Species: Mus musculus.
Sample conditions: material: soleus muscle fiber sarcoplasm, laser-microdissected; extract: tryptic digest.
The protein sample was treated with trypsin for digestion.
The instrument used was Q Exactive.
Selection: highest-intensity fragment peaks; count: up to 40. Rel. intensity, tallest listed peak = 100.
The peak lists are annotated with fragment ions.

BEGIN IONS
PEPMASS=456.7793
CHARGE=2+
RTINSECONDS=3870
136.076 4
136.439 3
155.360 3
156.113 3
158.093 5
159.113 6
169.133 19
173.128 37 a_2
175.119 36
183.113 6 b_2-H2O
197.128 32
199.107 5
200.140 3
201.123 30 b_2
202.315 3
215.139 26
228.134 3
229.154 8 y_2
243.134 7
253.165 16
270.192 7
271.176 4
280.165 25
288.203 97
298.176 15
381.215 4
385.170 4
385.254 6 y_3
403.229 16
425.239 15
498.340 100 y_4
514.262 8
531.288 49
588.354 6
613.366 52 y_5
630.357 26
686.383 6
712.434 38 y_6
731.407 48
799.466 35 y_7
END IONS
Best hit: LSVDLRPL [99%]
PTMs: none
Molecular formula: C41H73N11O12
Theoretical neutral mass: 911.5440 Da
Error: +0.0 ppm
Share of listed intensity explained: 38%
Bond coverage: 6 of 7
Protein: Myosin-binding protein C, slow-type (Mybpc1, A0A571BEN1)
Organism: Mus musculus
Precursor neutral mass: 911.544 Da
Order not fixed by the main ion series: P7-L8